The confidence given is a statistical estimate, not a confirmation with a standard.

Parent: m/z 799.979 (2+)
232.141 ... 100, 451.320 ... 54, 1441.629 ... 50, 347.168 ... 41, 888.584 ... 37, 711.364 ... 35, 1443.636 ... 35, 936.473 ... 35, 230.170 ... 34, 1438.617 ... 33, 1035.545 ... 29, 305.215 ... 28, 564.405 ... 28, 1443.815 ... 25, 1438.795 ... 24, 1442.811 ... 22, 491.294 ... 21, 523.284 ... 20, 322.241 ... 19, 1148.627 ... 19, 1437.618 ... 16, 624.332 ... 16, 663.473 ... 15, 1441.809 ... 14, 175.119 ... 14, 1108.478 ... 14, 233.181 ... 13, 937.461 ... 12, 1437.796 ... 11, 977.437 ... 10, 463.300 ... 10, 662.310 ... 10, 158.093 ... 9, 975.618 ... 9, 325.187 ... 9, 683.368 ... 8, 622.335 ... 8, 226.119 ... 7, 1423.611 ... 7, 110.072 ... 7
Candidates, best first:
* [TMTpro]-W[Dioxidation]TSPQVIK[TMTpro] (prob. 90%)
Modifications: a TMTpro tag on the N-terminus, dioxidation on W1 and a TMTpro tag on K8 | Calculated monoisotopic mass: 1597.9325 Da | Share of listed intensity explained: 38% | Bonds covered: 6 of 7 | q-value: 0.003 | Protein match: Delta-1-pyrroline-5-carboxylate dehydrogenase, mitochondrial (ALDH4A1, P30038) | Protein's organism: Homo sapiens | Stretches of unproven order: P4-Q5
Assignments:
305.215 tag ion
325.187 internal PQV
451.320 y1
523.284 b1
564.405 y2
624.332 b2
663.473 y3
683.368 a3
711.364 b3
888.584 y5
936.473 b5
975.618 y6
1035.545 b6
1148.627 b7

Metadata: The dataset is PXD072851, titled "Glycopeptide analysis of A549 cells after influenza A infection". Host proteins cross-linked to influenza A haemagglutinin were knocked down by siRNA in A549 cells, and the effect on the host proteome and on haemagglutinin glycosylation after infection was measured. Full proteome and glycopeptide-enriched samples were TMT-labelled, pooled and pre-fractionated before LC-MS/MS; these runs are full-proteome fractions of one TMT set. Recorded for this sample: organism: Homo sapiens; influenza A virus; strain: A549; material: cells; fraction: F13. The protein sample was treated with trypsin for digestion. For these spectra the fragmentation method was HCD.